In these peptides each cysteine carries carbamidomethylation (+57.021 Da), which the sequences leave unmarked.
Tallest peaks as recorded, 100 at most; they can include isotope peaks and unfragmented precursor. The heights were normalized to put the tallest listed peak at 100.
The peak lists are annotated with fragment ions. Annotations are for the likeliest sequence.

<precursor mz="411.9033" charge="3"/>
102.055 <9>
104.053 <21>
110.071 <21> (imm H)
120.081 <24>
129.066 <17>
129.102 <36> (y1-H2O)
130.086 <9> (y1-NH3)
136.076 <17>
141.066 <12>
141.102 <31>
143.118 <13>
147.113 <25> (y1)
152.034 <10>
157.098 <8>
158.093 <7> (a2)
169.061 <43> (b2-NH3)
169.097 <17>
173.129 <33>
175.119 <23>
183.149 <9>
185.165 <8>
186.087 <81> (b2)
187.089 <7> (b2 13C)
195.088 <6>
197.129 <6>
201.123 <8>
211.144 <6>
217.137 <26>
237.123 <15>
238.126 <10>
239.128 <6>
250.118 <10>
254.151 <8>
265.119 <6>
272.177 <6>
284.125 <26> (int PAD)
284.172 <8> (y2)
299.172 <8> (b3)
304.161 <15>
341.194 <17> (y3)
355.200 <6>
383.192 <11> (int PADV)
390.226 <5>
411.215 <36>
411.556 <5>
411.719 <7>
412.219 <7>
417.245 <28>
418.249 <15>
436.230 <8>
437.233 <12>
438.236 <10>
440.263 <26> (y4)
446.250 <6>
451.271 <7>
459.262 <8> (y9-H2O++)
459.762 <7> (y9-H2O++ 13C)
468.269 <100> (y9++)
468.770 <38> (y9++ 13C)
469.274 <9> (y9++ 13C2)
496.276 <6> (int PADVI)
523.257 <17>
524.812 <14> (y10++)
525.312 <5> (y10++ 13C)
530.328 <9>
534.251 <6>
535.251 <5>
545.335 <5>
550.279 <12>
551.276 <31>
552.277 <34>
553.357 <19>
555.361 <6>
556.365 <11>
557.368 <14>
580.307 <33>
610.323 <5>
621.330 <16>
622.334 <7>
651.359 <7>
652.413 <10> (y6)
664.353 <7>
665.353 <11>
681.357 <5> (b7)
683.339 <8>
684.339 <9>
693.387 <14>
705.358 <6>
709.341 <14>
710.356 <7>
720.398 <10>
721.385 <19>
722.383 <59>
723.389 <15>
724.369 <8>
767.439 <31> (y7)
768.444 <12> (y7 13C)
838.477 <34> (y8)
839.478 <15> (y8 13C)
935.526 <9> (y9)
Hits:
1) GQLPADVIVGHK (high)
Calculated monoisotopic mass: 1232.6877 Da
Intensity explained: 40%
From protein: Beta-lactamase (bla, A0A414LIV0)
Neutral mass: 1232.688 Da
Residues the ladder does not order: G1-Q2

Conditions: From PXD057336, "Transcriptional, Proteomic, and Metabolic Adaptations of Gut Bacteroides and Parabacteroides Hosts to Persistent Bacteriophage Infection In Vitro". The protease used was trypsin. Precursors were fragmented using HCD; instrument: Orbitrap Exploris 480.